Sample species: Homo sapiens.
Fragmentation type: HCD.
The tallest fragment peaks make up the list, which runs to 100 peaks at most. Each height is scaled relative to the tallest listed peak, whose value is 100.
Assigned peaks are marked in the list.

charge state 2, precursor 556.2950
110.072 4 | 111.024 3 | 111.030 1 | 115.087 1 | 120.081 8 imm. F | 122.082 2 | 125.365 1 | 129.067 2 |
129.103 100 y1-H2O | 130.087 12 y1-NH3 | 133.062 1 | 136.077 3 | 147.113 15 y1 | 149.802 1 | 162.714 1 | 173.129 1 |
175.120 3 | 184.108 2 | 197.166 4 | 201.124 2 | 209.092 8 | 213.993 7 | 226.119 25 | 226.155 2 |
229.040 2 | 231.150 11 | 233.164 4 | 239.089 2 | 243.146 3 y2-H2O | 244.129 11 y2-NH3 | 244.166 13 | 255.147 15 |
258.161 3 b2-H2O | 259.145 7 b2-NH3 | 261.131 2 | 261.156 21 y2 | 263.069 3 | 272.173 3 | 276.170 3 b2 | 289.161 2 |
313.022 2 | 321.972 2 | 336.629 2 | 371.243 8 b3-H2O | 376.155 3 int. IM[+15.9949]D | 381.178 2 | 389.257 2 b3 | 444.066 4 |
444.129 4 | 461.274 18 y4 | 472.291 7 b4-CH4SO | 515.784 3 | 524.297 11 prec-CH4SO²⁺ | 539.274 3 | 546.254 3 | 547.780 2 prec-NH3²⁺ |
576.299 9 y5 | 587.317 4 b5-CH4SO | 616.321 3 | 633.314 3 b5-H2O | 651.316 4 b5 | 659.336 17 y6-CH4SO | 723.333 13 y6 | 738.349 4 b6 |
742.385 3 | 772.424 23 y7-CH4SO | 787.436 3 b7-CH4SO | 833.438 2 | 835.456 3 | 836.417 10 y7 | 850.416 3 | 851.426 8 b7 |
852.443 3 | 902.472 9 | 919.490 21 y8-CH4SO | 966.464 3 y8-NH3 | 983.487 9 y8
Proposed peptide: KFIM[+15.9949]DSLNK
Probability: 0.99
Mods: oxidation on M4
Calculated mass: 1110.5743 Da
Cleavages seen: 8 of 8
Organism: Homo sapiens
Stretches of unproven order: none